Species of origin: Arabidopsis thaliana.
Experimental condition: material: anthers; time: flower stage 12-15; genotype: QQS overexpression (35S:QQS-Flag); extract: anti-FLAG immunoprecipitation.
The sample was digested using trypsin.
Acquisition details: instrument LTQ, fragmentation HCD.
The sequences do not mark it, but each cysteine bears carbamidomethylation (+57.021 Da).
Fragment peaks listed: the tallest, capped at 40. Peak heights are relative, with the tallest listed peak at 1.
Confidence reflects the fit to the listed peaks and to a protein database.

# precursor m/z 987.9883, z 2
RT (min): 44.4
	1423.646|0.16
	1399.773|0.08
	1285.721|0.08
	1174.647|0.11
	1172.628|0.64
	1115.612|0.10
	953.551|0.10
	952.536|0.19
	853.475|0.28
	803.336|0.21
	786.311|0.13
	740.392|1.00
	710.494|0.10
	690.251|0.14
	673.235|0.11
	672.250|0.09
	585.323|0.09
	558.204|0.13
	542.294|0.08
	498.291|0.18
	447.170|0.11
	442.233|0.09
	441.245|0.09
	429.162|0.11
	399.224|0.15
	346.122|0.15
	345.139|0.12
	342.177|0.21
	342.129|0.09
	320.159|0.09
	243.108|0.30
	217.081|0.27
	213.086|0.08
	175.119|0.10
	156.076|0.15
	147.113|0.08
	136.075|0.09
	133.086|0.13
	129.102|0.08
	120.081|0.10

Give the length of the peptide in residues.
18 amino acid residues.

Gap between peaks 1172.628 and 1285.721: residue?
Between the peaks lies a gap of 113.093, matching leucine or isoleucine (L/I), for which the residue mass is 113.084.

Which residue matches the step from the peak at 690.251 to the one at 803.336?
The residue matching the gap of 113.085 is leucine or isoleucine (L/I), residue mass 113.084.

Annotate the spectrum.
immonium Y 136.075
y(1) 156.076
b(2) 217.081
y(2) 243.108
int. GYV 320.159
y(3) 342.177
int. TEN 345.139
b(3) 346.122
int. PTTV 399.224
b(4)-18 429.162
y(4) 441.245
b(4) 447.170
int. PTTVV 498.291
y(5) 542.294
b(5)-18 558.204
int. PTTVVS 585.323
b(6)-18 672.250
b(6)-17 673.235
b(6) 690.251
y(7) 740.392
b(7)-17 786.311
b(7) 803.336
y(8) 853.475
y(9) 952.536
y(10) 1115.612
y(11) 1172.628
y(12) 1285.721
y(13) 1399.773

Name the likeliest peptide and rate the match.
SEETENIGYVIPTTVVSH (0.99)

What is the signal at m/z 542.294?
m/z 542.294, ion y(5), the last 5 residues (TVVSH), charge 1+.

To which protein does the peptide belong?
Protease Do-like 2, chloroplastic (DEGP2, O82261), residues 289 to 306; number of other genes with the same peptide: 1.

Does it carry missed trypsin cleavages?
Missed cleavages: none.